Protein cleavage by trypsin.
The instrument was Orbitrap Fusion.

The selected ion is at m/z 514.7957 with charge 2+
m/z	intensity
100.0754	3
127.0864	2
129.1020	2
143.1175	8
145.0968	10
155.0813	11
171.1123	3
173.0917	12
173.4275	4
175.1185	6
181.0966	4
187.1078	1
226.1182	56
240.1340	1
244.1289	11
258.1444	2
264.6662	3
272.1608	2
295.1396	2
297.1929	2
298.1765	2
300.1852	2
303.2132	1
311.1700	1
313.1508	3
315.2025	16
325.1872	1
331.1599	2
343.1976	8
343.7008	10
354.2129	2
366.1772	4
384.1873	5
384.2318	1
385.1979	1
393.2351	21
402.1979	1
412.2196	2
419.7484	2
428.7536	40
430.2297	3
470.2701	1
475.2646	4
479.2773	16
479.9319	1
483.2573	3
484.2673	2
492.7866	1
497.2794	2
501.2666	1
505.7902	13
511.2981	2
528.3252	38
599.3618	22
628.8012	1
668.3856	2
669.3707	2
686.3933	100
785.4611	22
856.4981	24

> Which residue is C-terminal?
Arginine, R.

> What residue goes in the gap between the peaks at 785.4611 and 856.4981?
Between the peaks lies a gap of 71.0370, matching alanine (A), for which the residue mass is 71.0371.

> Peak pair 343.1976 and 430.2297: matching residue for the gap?
The residue matching the gap of 87.0321 is serine (S), residue mass 87.0320.

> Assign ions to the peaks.
AV-CO internal at 143.12, a2 at 145.10, b2-H2O at 155.08, AV internal at 171.11, b2 at 173.09, y1 at 175.12, VS internal at 187.11, b3-H2O at 226.12, AVS-H2O internal at 240.13, b3 at 244.13, AVS internal at 258.14, TAV internal at 272.16, y5 2+ at 300.19, y2 at 303.21, a4 at 315.20, b4-H2O at 325.19, b4 at 343.20, y6 2+ at 343.70, PQK internal at 354.21, SAPQ internal at 384.19, y7-H2O 2+ at 384.23, y7 2+ at 393.24, b5-H2O at 412.22, y8-H2O 2+ at 419.75, y8 2+ at 428.75, b5 at 430.23, y9-H2O 2+ at 470.27, y9 2+ at 479.28, b6-H2O at 483.26, b6 at 501.27, prec-H2O 2+ at 505.79, y4-NH3 at 511.30, y4 at 528.33, y5 at 599.36, y6-H2O at 668.39, y6-NH3 at 669.37, y6 at 686.39, y7 at 785.46, y8 at 856.50

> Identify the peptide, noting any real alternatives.
ATAVSAPQKR
Estimated probability: 0.99